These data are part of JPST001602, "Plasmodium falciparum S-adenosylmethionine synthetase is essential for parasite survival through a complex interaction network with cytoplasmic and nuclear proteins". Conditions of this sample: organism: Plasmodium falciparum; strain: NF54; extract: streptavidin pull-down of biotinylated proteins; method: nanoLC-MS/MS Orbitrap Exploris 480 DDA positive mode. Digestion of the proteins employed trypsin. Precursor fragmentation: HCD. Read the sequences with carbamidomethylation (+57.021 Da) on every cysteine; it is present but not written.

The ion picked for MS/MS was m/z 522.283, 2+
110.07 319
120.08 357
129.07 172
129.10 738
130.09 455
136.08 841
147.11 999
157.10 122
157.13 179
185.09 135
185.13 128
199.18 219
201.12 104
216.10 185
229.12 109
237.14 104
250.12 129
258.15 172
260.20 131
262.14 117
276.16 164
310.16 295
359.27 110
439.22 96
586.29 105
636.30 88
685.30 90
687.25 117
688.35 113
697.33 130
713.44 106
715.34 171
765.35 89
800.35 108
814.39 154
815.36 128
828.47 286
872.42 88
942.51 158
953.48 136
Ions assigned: y1-H2O+ (129.10), y1-NH3+ (130.09), y1+ (147.11), b2+ (216.10), y2+ (260.20), y3+ (359.27), b4+ (685.30), y4+ (713.44), y5+ (828.47), y6+ (942.51)
What it could be:
1. TNDK(bio)VIK (fairly confident)
PTMs: biotinylation on K4
Theoretical neutral mass: 1042.5481 Da
Intensity explained: 39%
Precursor neutral mass: 1042.551 Da
Residues the ladder does not order: none